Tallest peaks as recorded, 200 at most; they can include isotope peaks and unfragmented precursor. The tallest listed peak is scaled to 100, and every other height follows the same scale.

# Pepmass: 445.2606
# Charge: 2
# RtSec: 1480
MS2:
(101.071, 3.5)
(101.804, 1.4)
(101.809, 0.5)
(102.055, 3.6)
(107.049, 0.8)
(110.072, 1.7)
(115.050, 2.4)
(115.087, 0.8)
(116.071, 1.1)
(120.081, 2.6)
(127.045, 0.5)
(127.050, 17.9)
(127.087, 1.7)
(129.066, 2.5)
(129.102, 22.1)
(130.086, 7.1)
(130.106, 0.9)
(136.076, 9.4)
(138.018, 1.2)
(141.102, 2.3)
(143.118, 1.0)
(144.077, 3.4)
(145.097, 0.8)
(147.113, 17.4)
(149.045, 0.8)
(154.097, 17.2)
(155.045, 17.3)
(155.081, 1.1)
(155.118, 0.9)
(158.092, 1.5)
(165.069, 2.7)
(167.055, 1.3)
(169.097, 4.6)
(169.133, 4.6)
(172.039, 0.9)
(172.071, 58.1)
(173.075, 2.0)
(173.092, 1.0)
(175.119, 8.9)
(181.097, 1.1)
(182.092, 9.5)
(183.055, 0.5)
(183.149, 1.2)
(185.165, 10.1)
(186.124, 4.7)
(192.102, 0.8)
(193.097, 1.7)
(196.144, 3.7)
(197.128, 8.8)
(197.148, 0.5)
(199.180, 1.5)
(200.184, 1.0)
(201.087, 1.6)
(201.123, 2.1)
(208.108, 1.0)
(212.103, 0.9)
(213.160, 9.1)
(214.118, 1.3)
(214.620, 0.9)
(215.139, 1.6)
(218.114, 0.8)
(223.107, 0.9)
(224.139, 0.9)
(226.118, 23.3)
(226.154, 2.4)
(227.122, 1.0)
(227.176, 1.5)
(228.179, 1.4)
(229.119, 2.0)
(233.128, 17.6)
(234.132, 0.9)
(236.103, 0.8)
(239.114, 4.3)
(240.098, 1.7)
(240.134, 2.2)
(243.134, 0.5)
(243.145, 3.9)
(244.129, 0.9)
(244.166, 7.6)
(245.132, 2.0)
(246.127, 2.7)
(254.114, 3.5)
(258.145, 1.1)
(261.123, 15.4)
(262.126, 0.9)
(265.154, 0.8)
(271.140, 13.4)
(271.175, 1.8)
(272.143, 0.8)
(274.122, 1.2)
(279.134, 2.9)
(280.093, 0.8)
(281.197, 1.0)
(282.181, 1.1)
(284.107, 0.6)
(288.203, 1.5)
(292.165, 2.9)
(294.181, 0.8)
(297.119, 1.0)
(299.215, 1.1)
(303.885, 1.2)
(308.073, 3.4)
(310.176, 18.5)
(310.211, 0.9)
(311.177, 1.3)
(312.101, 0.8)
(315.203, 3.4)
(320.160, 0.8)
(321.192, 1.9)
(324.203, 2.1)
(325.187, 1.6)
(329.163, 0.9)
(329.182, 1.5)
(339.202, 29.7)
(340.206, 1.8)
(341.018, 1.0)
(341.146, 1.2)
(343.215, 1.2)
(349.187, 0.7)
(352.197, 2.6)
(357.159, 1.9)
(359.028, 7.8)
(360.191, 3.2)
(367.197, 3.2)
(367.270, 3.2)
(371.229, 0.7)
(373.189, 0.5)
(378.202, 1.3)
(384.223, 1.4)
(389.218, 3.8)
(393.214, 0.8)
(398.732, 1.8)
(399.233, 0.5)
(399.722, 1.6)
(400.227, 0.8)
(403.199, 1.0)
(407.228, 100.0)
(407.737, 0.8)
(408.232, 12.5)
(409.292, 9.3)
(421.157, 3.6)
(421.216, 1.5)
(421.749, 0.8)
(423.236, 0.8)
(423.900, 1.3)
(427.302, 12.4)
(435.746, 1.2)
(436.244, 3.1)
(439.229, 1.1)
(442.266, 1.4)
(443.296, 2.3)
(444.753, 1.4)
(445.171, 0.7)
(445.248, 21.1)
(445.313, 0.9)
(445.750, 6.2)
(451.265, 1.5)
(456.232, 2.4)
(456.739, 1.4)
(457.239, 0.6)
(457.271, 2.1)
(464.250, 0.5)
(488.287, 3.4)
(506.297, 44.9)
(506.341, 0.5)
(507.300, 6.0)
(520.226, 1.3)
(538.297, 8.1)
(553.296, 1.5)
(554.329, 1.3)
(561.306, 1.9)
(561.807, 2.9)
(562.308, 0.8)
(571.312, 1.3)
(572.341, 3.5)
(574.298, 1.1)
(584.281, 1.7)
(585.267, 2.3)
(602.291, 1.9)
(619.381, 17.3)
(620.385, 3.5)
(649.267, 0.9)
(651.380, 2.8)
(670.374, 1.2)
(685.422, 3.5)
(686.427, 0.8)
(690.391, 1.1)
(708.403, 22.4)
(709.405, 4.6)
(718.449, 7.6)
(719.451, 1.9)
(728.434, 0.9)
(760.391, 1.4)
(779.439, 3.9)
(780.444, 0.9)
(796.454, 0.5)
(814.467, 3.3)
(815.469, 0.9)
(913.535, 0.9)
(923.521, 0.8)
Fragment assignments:
- y1, 147.11
- y2, 310.18
- y3, 407.23
- y4, 506.30
- y5, 619.38
- y6, 718.45
- b2, 172.07
- b3, 271.14
- b4, 384.22
- y1-H2O, 129.10
- y1-NH3, 130.09
- y2-H2O, 292.17
- y3-H2O, 389.22
- y4-H2O, 488.29
- b2-NH3, 155.05
- b3-NH3, 254.11
- b4-NH3, 367.20
- a2, 144.08
- a3, 243.15
- VP-CO internal, 169.13
- VI-CO internal, 185.17
- NV-CO internal, 186.12
- VP internal, 197.13
- VI internal, 213.16
- NV internal, 214.12
- PY-CO internal, 233.13
- PY internal, 261.12
- IVP internal, 310.21
- VPY internal, 360.19
- immonium Y, 136.08
- y1-H2O isotope, 130.11
- b2 isotope, 173.08
- PY-CO internal isotope, 234.13
- PY internal isotope, 262.13
- b3 isotope, 272.14
- y2 isotope, 311.18
- y3 isotope, 408.23
- y4 isotope, 507.30
- y5 isotope, 620.39
- y6 isotope, 719.45
Possible sequences:
1. GNVIVPYK 0.99
Modifications: none | Chemical formula: C42H68N10O11 | Protein: Sodium/calcium exchanger 1 (SLC8A1, P32418) | Protein positions: 568-575 | Taxon: Homo sapiens | Residues whose order the peaks leave open: G1-N2
Looks chimeric with: M[+15.9949]C[+57.0215]LVEIEKAPK (3+), giving y2 244.17, b2 308.07, y3 315.20, b3 421.16, y4 443.30, b4 520.23, y5 572.34, b5 649.27, y6 685.42, y7 814.47, y8 913.54

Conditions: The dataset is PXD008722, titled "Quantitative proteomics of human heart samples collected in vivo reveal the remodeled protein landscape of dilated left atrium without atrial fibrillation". Sample source (organism): Homo sapiens. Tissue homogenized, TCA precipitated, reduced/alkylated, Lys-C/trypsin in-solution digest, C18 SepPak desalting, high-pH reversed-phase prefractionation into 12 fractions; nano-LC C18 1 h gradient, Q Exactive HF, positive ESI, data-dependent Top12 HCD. Sample details: material: right atrium biopsy; clinical group: mitral valve regurgitation; fraction: 10. Protein cleavage by trypsin. Peptides were fragmented with HCD.